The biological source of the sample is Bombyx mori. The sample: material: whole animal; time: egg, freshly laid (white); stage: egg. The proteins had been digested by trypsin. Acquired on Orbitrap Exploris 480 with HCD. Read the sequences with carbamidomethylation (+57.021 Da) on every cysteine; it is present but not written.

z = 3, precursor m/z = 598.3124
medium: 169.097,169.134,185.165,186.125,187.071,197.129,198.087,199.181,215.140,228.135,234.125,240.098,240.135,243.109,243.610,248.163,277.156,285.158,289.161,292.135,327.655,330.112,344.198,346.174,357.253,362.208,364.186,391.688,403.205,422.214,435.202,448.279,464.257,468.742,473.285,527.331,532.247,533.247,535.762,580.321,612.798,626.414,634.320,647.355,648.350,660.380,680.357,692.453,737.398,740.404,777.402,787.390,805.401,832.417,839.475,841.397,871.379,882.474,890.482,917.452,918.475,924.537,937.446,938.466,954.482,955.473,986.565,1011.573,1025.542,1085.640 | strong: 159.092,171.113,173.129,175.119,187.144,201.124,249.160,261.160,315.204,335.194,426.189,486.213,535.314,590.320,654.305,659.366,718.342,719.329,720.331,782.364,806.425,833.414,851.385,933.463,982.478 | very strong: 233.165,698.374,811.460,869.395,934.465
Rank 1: unknown
Neutral mass: 1791.915 Da